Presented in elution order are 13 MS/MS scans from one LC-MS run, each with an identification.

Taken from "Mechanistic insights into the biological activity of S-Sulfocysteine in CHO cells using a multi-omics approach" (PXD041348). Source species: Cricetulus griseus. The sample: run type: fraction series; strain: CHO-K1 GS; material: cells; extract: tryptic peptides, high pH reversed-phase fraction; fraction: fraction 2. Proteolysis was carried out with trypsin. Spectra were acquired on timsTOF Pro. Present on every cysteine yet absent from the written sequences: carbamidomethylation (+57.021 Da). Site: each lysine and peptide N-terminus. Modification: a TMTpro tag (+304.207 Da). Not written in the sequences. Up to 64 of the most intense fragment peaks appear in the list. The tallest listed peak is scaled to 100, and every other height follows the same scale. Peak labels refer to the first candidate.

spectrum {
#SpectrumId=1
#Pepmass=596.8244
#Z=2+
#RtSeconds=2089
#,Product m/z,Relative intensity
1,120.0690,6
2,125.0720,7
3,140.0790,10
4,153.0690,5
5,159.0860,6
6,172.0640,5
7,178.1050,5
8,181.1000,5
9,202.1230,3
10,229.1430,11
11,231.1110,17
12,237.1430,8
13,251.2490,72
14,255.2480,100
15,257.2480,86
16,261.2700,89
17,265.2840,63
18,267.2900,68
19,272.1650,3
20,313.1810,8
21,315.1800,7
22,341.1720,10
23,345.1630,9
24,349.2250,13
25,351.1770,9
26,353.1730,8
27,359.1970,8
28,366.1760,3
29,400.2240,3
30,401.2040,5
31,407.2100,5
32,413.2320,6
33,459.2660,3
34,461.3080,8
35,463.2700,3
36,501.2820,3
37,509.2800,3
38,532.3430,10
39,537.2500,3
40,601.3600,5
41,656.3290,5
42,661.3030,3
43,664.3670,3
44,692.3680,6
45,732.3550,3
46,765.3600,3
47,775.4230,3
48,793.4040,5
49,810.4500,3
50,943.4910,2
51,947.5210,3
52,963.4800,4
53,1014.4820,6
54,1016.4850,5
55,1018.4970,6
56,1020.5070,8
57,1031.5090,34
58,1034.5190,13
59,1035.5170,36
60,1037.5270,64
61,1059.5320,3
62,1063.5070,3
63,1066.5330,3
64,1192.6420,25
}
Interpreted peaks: 400.22 is y3+, 501.28 is y4+, 661.30 is y5+, 732.36 is y6+, 461.31 is b2+, 532.34 is b3+, 692.37 is b4+, 793.40 is b5+, 407.21 is y7-H2O++, 775.42 is b5-H2O+, 1192.64 is parent+
Peptide call: GVACTQPR
Confidence: 0.90
Other possibilities: none found
Intensity explained: 8%
Cleavages seen: 4 of 7

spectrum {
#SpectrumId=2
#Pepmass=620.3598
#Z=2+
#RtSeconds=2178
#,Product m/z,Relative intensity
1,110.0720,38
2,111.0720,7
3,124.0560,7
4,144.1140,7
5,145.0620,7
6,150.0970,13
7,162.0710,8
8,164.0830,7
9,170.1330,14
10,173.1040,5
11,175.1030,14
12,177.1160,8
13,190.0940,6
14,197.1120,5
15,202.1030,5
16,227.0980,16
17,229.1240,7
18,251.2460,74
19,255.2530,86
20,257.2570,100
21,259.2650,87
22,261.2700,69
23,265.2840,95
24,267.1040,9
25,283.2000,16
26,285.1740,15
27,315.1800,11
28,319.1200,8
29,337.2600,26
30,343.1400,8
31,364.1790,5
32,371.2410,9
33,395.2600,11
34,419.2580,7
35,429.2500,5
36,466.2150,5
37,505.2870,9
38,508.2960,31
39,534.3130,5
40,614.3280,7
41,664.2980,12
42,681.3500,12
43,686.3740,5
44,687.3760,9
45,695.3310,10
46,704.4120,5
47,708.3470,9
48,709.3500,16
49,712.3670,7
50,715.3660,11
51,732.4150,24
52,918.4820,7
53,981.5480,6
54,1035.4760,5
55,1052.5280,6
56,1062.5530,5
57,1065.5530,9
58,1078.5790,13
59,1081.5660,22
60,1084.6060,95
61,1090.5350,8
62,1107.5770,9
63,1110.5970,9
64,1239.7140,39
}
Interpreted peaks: 371.24 is y3+, 508.30 is y4+, 419.26 is b1+, 732.42 is b4+, 1239.71 is parent+, 110.07 is imm. H
Peptide call: NAIEHPVR
Confidence: 0.90
Other possibilities: none found
Intensity explained: 12%
Cleavages seen: 3 of 7

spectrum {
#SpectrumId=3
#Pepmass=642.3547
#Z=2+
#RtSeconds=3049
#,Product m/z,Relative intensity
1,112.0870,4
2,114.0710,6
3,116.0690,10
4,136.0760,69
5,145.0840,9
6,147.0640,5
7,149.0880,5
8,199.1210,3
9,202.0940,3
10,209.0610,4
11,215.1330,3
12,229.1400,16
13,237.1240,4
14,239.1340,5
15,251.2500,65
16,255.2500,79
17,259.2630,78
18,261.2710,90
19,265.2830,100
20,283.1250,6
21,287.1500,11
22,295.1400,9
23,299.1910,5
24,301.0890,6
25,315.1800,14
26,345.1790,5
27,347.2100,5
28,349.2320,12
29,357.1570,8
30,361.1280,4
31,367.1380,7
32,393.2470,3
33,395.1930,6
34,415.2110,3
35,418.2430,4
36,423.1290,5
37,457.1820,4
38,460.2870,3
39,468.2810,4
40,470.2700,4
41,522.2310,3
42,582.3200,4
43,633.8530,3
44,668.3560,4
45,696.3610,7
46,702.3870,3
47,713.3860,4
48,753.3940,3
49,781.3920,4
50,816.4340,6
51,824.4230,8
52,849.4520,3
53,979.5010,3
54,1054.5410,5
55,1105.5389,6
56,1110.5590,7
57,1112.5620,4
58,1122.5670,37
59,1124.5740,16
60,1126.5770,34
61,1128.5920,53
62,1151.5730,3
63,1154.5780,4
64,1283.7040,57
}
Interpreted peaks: 347.21 is y3+, 460.29 is y4+, 702.39 is y6+, 816.43 is y7+, 468.28 is b1+, 582.32 is b2+, 696.36 is b3+, 824.42 is b4+, 633.85 is parent-NH3++, 1283.70 is parent+, 112.09 is imm. R-NH3, 136.08 is imm. Y
Peptide call: YNNQLATR
Confidence: 0.90
Other possibilities: none found
Intensity explained: 18%
Cleavages seen: 5 of 7

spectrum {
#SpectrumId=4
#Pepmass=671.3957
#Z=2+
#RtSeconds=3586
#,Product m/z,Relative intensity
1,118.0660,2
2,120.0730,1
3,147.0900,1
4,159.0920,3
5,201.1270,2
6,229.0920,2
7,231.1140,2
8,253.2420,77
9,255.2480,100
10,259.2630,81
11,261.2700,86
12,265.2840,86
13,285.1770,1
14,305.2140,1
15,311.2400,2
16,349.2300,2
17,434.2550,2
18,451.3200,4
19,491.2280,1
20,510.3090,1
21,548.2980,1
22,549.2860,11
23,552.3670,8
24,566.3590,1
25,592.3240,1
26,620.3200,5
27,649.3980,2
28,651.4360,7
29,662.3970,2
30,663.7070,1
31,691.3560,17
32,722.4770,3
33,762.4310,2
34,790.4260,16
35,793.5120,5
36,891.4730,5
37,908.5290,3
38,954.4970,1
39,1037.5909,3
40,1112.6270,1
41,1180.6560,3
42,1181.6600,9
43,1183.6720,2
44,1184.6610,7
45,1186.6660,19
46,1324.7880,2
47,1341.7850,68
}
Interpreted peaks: 451.32 is y1+, 552.37 is y2+, 651.44 is y3+, 722.48 is y4+, 793.51 is y5+, 908.53 is y6+, 434.26 is b1+, 549.29 is b2+, 620.32 is b3+, 691.36 is b4+, 790.43 is b5+, 891.47 is b6+, 592.32 is a3+, 762.43 is a5+, 662.40 is parent-H2O++, 1341.79 is parent+, 305.21 is tag ion
Peptide call: EDAAVTK
Confidence: 0.90
Other possibilities: none found
Intensity explained: 24%
Cleavages seen: 6 of 6

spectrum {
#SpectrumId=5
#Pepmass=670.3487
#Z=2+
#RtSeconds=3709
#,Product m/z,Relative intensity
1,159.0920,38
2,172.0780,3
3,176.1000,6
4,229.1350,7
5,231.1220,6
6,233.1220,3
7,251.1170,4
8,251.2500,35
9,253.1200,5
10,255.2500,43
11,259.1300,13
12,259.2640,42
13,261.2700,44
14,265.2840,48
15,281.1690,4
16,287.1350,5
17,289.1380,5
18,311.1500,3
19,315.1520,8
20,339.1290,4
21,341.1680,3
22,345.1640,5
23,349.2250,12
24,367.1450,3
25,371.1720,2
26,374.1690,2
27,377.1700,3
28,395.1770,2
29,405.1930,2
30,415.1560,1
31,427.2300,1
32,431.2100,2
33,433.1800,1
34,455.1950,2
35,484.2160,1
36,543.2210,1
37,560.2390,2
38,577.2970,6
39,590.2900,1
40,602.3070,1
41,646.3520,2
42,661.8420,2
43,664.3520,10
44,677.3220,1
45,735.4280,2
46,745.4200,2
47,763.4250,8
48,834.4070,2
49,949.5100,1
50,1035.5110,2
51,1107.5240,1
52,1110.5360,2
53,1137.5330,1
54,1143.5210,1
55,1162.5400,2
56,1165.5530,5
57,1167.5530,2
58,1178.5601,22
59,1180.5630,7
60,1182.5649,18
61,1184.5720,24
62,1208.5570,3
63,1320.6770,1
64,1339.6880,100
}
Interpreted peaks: 834.41 is y7+, 664.35 is b5+, 763.43 is b6+, 949.51 is b7+, 287.14 is y2-NH3+, 374.17 is y3-NH3+, 560.24 is y4-NH3+, 646.35 is b5-H2O+, 745.42 is b6-H2O+, 735.43 is a6+, 661.84 is parent-NH3++, 1339.69 is parent+, 159.09 is imm. W
Peptide call: GGSASVWSER
Confidence: 0.90
Other possibilities: none found
Intensity explained: 29%
Cleavages seen: 4 of 9

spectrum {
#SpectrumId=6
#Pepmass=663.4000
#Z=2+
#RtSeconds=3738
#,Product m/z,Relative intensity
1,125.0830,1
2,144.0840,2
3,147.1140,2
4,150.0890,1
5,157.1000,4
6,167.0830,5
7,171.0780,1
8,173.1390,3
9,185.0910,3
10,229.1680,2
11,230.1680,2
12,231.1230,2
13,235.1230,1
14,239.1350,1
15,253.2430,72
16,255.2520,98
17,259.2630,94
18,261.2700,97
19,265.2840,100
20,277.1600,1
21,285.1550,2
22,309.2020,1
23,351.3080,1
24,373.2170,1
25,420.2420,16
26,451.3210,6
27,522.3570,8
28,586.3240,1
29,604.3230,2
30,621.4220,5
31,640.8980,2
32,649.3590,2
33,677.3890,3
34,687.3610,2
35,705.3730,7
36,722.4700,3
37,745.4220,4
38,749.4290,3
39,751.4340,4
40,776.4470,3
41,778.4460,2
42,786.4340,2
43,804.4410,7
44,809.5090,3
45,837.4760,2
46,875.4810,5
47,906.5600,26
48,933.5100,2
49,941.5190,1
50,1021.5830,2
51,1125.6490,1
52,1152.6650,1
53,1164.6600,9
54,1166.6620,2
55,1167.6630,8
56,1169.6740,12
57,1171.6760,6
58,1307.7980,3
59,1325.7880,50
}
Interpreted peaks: 451.32 is y1+, 522.36 is y2+, 621.42 is y3+, 722.47 is y4+, 809.51 is y5+, 906.56 is y6+, 420.24 is b1+, 604.32 is b3+, 705.37 is b4+, 804.44 is b5+, 875.48 is b6+, 586.32 is b3-H2O+, 687.36 is b4-H2O+, 786.43 is b5-H2O+, 776.45 is a5+, 1325.79 is parent+
Peptide call: DPSTVAK
Confidence: 0.90
Other possibilities: none found
Intensity explained: 21%
Cleavages seen: 6 of 6

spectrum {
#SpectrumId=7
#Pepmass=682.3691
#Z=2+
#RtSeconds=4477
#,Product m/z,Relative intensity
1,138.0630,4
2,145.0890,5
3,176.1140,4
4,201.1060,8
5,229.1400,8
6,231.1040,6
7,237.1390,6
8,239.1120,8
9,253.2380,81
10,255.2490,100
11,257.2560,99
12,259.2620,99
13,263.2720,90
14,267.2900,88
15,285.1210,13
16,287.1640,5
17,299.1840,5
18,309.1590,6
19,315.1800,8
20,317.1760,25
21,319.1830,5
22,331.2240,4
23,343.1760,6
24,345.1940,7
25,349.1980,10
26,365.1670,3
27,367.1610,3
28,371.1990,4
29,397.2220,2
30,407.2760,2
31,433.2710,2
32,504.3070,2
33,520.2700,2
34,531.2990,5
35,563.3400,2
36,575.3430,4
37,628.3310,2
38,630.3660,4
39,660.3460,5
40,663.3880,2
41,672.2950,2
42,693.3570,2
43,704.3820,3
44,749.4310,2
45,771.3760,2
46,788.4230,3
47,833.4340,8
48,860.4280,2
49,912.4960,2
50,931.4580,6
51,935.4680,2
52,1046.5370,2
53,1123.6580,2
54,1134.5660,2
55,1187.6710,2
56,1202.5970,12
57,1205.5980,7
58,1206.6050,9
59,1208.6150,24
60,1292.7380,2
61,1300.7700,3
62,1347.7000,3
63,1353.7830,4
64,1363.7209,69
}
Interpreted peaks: 531.30 is y4+, 660.35 is y5+, 860.43 is y7+, 931.46 is y8+, 433.27 is b1+, 504.31 is b2+, 575.34 is b3+, 704.38 is b4+, 833.43 is b5+, 771.38 is y6-H2O+, 1363.72 is parent+
Peptide call: QAAEEVWAR
Confidence: 0.90
Other possibilities: none found
Intensity explained: 12%
Cleavages seen: 5 of 8

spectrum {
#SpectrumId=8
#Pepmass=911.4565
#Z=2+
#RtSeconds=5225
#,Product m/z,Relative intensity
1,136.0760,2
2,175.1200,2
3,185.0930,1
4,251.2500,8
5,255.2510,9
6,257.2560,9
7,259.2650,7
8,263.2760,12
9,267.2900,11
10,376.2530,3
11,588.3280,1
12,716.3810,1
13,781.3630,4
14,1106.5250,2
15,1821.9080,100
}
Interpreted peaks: 175.12 is y1+, 781.36 is y6+, 1106.53 is y9+, 376.25 is b1+, 588.33 is b3+, 716.38 is b4+, 1821.91 is parent+, 136.08 is imm. Y
Peptide call: APDQPLDSPYVCR
Confidence: 0.90
Other possibilities: none found
Intensity explained: 67%
Cleavages seen: 5 of 12

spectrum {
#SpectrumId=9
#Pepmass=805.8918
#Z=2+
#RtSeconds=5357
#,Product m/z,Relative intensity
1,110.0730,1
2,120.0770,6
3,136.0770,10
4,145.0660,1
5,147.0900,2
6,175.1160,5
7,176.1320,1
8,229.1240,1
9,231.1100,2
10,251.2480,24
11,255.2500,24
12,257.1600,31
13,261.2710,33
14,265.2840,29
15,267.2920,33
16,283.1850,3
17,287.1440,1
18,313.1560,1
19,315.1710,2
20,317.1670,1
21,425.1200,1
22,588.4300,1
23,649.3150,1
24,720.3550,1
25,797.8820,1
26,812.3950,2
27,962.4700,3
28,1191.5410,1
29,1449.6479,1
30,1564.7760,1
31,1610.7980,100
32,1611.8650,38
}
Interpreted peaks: 175.12 is y1+, 962.47 is y8+, 1191.54 is y10+, 649.32 is b3+, 720.36 is b4+, 257.16 is y2-NH3+, 136.08 is imm. Y
Peptide call: DNDAFSYGYVR
Confidence: 0.90
Other possibilities: none found
Intensity explained: 15%
Cleavages seen: 4 of 10

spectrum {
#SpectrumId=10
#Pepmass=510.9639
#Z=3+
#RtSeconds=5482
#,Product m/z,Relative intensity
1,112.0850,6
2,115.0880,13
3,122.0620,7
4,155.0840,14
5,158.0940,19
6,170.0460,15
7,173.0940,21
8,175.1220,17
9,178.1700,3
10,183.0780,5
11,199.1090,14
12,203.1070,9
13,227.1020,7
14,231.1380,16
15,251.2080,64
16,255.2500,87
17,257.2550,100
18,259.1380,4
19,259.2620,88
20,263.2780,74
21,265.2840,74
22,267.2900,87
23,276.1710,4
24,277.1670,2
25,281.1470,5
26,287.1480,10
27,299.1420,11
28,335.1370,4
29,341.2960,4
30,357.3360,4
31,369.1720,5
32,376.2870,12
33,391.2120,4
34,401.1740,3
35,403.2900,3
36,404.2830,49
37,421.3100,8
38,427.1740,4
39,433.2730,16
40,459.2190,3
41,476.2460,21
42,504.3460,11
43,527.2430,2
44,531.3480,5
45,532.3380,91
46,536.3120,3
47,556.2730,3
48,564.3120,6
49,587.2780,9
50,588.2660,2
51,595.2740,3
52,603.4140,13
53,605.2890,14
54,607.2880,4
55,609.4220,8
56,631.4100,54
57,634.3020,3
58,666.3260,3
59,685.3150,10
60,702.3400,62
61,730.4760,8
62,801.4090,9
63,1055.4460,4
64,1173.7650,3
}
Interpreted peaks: 175.12 is y1+, 276.17 is y2+, 203.11 is y3++, 476.25 is y4+, 605.29 is y5+, 702.34 is y6+, 801.41 is y7+, 564.31 is y10++, 404.28 is b1+, 532.34 is b2+, 631.41 is b3+, 730.48 is b4+, 158.09 is y1-NH3+, 259.14 is y2-NH3+, 459.22 is y4-NH3+, 587.28 is y5-H2O+, 588.27 is y5-NH3+, 685.32 is y6-NH3+, 376.29 is a1+, 504.35 is a2+, 603.41 is a3+
Peptide call: VQVVVPEAETR
Confidence: 0.99
Other possibilities: none found
Intensity explained: 34%
Cleavages seen: 10 of 10

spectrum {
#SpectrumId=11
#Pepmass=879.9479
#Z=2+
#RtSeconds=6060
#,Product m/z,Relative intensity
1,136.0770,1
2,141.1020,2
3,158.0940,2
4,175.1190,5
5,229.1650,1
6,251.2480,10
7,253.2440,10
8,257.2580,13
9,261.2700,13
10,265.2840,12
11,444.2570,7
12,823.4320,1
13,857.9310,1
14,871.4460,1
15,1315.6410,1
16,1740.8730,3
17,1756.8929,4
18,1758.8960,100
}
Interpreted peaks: 175.12 is y1+, 444.26 is y4+, 823.43 is b4+, 1315.64 is b8+, 158.09 is y1-NH3+, 871.45 is parent-NH3++, 1758.90 is parent+, 136.08 is imm. Y
Peptide call: NFEQYTLDPATR
Confidence: 0.90
Other possibilities: none found
Intensity explained: 63%
Cleavages seen: 3 of 11

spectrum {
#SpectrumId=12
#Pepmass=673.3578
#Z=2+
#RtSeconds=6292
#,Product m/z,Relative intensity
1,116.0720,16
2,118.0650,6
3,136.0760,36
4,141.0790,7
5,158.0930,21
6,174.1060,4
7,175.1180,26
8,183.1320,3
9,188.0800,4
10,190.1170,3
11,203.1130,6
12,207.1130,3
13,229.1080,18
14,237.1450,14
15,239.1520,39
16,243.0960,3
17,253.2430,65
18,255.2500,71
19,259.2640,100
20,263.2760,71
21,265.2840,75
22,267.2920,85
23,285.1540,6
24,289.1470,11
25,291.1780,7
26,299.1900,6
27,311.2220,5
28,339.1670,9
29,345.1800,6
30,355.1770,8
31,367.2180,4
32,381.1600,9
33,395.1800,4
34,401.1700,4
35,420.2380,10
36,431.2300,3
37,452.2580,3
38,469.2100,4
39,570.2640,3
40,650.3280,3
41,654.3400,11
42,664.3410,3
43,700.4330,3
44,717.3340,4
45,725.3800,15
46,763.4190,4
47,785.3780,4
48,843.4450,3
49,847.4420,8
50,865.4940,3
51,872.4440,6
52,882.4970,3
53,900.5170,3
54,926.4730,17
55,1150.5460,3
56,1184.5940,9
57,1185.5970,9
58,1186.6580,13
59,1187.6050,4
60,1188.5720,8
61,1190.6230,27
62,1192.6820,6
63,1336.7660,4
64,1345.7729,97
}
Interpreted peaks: 175.12 is y1+, 763.42 is y7+, 926.47 is y8+, 420.24 is b1+, 654.34 is b3+, 725.38 is b4+, 872.44 is b5+, 158.09 is y1-NH3+, 664.34 is parent-H2O++, 136.08 is imm. Y
Peptide call: DYAAFIEGR
Confidence: 0.90
Other possibilities: none found
Intensity explained: 14%
Cleavages seen: 6 of 8

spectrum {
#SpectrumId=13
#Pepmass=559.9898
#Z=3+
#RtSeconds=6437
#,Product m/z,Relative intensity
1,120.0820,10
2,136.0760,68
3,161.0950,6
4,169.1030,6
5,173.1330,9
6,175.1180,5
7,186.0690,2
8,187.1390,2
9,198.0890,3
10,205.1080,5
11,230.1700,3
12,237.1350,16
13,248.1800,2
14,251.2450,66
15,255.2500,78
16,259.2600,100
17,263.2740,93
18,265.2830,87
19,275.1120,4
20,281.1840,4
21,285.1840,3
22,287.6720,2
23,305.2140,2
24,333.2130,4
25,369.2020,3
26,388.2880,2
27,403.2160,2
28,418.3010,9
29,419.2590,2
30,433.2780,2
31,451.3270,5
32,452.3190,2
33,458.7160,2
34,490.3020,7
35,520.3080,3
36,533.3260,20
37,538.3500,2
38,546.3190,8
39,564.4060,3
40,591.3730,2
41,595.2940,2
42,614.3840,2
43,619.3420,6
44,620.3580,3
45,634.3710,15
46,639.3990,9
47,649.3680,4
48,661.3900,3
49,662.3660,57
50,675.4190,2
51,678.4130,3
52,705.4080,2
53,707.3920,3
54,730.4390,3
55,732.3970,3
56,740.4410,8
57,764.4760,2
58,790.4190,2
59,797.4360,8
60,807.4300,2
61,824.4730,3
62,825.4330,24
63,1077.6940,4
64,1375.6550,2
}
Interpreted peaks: 451.33 is y1+, 538.35 is y2+, 639.40 is y3+, 740.44 is y4+, 418.30 is b1+, 533.33 is b2+, 662.37 is b3+, 825.43 is b4+, 807.43 is b4-H2O+, 634.37 is a3+, 797.44 is a4+, 403.22 is int ITTS, 136.08 is imm. Y, 305.21 is tag ion
Peptide call: LDEYITTSK
Confidence: 0.99
Other possibilities: none found
Intensity explained: 28%
Cleavages seen: 8 of 8